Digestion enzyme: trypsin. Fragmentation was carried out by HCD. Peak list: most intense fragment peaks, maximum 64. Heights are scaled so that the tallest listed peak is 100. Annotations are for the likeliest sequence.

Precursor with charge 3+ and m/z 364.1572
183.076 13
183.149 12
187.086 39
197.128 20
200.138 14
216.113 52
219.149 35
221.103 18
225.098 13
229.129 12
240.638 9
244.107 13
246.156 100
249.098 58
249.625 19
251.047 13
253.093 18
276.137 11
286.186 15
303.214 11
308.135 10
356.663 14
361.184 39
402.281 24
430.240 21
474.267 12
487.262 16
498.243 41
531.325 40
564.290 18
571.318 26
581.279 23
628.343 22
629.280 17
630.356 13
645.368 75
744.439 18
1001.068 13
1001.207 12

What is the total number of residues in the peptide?
It has 9 residues.

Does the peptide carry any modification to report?
Yes, this peptide has oxidation on M4.

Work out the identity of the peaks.
246.156 -> y2 +AR, 361.184 -> y3 +D, 498.243 -> y4 +H, 249.625 -> y4++, 629.280 -> y5 +M, 244.107 -> b2 +GW, 229.129 -> y2-NH3, 216.113 -> a2

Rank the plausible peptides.
GWAM(+15.99)MHDAR
Confidence: highly likely, 95%
Other possibilities: GWAMM(+15.99)HDAR - less likely, 5%
Likely also present: EAFVNEVKR, 3+, precursor 364.53. Ions: 303.214 -> y2, 402.281 -> y3, 531.325 -> y4, 645.368 -> y5, 744.439 -> y6